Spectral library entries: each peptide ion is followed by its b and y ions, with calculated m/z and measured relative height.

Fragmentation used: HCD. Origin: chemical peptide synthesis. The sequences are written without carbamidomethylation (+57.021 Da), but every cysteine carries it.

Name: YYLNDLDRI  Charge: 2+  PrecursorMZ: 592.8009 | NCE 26
132.102 4 y1
288.203 4 y2
327.134 49 b2
403.230 8 y3
429.738 3 y7 2+
440.218 5 b3
511.269 6 y8 2+
516.314 10 y4
631.341 10 y5
745.384 54 y6
858.468 100 y7
1021.531 19 y8

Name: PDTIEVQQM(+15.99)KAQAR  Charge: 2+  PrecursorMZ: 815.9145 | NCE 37
175.119 16 y1
213.087 69 b2
246.156 8 y2
314.135 100 b3
374.215 11 y3
427.219 9 b4
445.252 19 y4
556.261 19 b5
573.347 14 y5
655.330 10 b6
848.441 10 y7
976.499 20 y8
1075.568 12 y9
1204.610 12 y10

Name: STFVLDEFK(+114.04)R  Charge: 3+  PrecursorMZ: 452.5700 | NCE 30
175.119 26 y1
189.087 33 b2
336.155 15 b3
417.257 31 y2
435.224 10 b4
461.243 11 y6 2+
564.325 49 y3
584.311 4 y8 2+
693.368 42 y4
808.395 100 y5
921.479 88 y6
1020.547 7 y7

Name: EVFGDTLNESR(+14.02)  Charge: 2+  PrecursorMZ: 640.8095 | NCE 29
189.135 8 y1
229.118 39 b2
276.167 15 y2
376.187 1 b3
405.209 10 y3
519.252 44 y4
526.754 33 y9 2+
632.336 32 y5
733.384 51 y6
848.411 36 y7
905.432 98 y8
1052.501 100 y9

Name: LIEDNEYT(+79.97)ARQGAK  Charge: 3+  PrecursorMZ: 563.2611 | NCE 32
147.113 62 y1
218.150 16 y2
227.175 100 b2
275.171 25 y3
315.688 18 y6 2+
403.230 21 y4
559.331 45 y5
609.269 71 y10 2+
630.368 72 y6
666.783 39 y11 2+
731.304 80 y12 2+
787.846 34 y13 2+
974.445 13 y8
1217.531 25 y10

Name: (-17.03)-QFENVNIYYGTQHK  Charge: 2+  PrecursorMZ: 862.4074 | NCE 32
147.113 7 y1
259.108 55 b2
284.172 45 y2
388.150 47 b3
412.230 6 y3
502.193 65 b4
513.278 11 y4
570.299 53 y5
601.262 93 b5
733.363 57 y6
828.389 25 b7
896.426 100 y7
1009.510 24 y8
1123.553 63 y9
1222.621 7 y10
1336.664 3 y11

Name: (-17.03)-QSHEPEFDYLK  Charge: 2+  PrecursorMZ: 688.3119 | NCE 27
147.113 17 y1
260.197 9 y2
336.130 44 b3
423.260 16 y3
465.173 100 b4
477.185 1 b8 2+
538.287 4 y4
562.226 2 b5
589.280 12 y9 2+
685.356 7 y5
691.268 7 b6
814.398 3 y6
838.337 3 b7
911.451 92 y7
953.364 16 b8
1040.494 11 y8
1116.427 13 b9
1229.511 7 b10